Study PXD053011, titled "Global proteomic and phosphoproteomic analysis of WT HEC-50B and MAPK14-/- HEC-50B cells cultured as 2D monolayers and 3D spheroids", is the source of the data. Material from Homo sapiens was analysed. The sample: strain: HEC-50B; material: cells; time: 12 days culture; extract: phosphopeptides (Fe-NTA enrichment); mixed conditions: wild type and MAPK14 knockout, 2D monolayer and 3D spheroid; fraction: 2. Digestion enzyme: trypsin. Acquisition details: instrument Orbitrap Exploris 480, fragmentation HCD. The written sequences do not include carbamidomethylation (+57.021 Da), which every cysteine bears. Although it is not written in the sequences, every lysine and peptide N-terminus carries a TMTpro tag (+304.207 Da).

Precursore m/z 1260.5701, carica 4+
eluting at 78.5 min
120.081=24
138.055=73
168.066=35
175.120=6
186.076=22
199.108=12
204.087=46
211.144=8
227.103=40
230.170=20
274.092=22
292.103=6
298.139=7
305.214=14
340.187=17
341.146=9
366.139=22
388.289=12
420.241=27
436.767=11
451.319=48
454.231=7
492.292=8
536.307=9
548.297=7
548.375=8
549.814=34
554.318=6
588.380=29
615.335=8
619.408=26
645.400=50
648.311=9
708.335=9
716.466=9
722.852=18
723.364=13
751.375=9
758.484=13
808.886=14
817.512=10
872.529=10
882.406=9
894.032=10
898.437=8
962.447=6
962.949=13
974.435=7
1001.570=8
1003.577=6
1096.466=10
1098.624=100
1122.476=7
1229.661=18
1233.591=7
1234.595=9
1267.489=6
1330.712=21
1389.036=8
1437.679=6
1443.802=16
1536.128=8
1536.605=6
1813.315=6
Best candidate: DQCCSGKGDM(ox)S(ph)DEDDENEFFDAPEIITMPENLGHK
Estimated probability: 0.90
Also possible: none close
Modifications: oxidation on M10 and phosphorylation on S11 | Molecular formula: C189[13C]21H324N47[15N]6O79PS4 | Calculated monoisotopic mass: 5038.2112 Da | Precursor mass error: +8.0 ppm | Share of listed intensity explained: 57% | Backbone bonds with an ion: 18 of 34 | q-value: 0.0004 | Protein's organism: Homo sapiens | Residues whose order the peaks leave open: C4-G8, S11-E16, N17-E18, F19-I25
Interpreted peaks: 120.08 [Imm-F] | 199.11 [internal PE-CO] | 227.10 [internal PE] | 298.14 [internal APE] | 305.21 [intact tag] | 340.19 [internal PEI] | 341.15 [internal PEN] | 420.24 [b1] | 436.77 [y5^2] | 451.32 [y1] | 454.23 [internal PENL] | 548.30 [b2] | 549.81 [y7^2] | 554.32 [internal PEIIT] | 588.38 [y2] | 615.34 [y8^2] | 645.40 [y3] | 648.31 [internal PENLGH] | 708.34 [b3] | 751.38 [b8^2] | 758.48 [y4] | 808.89 [b9^2] | 872.53 [y5] | 882.41 [b10^2] | 974.44 [b12-H3PO4^2] | 1001.57 [y6] | 1096.47 [b14-H3PO4^2] | 1098.62 [y7] | 1229.66 [y8] | 1267.49 [b16^2] | 1330.71 [y9] | 1389.04 [b18^2] | 1443.80 [y10]